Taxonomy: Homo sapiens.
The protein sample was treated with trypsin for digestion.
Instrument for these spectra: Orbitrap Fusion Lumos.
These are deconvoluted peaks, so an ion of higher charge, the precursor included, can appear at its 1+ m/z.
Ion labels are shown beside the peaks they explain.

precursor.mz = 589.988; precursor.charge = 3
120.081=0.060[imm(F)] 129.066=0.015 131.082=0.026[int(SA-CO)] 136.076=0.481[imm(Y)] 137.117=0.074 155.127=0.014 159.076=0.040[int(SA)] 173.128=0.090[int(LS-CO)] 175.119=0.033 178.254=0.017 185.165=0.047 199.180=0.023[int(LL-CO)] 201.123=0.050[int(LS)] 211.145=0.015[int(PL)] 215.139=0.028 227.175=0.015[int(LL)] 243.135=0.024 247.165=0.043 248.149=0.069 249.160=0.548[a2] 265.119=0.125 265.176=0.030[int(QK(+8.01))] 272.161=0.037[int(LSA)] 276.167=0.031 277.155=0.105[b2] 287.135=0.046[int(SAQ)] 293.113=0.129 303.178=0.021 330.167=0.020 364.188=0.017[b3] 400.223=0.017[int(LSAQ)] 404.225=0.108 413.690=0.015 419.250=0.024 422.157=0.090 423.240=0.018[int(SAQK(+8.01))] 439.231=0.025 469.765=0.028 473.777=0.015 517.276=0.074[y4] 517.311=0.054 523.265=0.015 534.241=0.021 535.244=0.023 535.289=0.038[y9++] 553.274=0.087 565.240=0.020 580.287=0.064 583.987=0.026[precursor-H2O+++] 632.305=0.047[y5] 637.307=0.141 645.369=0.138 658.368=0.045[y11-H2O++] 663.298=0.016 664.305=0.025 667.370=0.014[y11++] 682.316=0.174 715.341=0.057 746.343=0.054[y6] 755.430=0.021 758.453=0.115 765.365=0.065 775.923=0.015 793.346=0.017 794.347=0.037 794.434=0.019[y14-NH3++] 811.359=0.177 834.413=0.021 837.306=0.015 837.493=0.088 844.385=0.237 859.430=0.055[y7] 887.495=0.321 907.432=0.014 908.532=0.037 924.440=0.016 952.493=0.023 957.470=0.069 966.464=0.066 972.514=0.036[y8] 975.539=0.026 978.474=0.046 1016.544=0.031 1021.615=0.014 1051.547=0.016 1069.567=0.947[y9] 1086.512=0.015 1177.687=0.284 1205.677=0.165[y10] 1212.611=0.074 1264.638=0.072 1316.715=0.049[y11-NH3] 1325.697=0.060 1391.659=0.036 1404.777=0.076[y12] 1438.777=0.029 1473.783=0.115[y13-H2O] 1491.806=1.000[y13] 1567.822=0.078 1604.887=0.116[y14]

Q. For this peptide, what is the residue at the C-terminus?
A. Arginine, R.

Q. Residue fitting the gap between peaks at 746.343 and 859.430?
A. The distance between the peaks is 113.087, which fits the residue mass of leucine or isoleucine (L/I), 113.084.

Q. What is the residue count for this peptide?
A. Residue count: 15.

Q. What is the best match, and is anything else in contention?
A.
1. YLSAQK(+8.01)PLLNDGQFR(+10.01) (99%)

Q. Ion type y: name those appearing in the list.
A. y4, y5, y6, y7, y8, y9, y10, y11, y12, y13 and y14.

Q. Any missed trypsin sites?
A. Missed cleavages: none.

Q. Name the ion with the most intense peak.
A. The peak at m/z 1491.806 belongs to y13, i.e. the last 13 residues (SAQKPLLNDGQFR), charge 1+.

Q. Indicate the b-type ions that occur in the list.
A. b2 and b3.